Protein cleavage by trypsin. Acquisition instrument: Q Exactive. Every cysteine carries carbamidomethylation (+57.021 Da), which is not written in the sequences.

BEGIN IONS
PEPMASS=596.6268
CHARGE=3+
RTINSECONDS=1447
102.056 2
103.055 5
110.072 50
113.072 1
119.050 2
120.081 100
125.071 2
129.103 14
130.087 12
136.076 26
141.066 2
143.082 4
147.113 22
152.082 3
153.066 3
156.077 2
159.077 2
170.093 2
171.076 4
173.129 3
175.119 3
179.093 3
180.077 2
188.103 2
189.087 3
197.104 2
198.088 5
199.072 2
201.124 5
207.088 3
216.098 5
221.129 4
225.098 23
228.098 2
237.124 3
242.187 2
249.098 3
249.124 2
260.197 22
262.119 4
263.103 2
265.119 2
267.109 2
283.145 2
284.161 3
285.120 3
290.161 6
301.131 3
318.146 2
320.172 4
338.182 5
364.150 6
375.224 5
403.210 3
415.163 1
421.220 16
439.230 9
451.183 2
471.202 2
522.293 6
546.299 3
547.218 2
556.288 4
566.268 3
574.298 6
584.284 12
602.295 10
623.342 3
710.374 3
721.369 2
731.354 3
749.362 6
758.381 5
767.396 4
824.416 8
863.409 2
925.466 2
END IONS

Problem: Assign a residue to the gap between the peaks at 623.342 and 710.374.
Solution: It works out to 87.032, which fits serine (S) (residue mass 87.032).

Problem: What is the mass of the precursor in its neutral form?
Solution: 1786.859 Da [(m/z − 1.00728) × 3].

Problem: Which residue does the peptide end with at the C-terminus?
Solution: K, that is, lysine.

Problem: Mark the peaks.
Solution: 147.11 is y1+, 260.20 is y2+, 375.22 is y3+, 522.29 is y4+, 623.34 is y5+, 710.37 is y6+, 767.40 is y7+, 824.42 is y8+, 925.47 is y9+, 225.10 is b2+, 338.18 is b3+, 439.23 is b4+, 602.30 is b5+, 749.36 is b6+, 863.41 is b7+, 129.10 is y1-H2O+, 130.09 is y1-NH3+, 242.19 is y2-H2O+, 207.09 is b2-H2O+, 320.17 is b3-H2O+, 421.22 is b4-H2O+, 584.28 is b5-H2O+, 731.35 is b6-H2O+, 197.10 is a2+, 574.30 is a5+, 721.37 is a6+, 141.07 is int. TG-H2O, 159.08 is int. TG, 171.08 is int. ST-H2O, 173.13 is int. SL-CO, 188.10 is int. NT-CO, 189.09 is int. ST, 198.09 is int. NT-H2O, 201.12 is int. SL, 216.10 is int. NT, 221.13 is int. TF-CO, 237.12 is int. TY-CO, 249.12 is int. TF, 262.12 is int. FN, 263.10 is int. FD, 265.12 is int. TY, 364.15 is int. TFD, 451.18 is int. STFD, 110.07 is imm. H, 120.08 is imm. F, 136.08 is imm. Y

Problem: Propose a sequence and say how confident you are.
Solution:
* HSLTYFNTGGSTFDIK | 0.99

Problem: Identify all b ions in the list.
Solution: b2, b3, b4, b5, b6 and b7.

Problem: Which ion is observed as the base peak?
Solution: The identity of the m/z 120.081 peak is imm. F: the immonium ion of phenylalanine.

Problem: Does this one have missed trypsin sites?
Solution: No, none.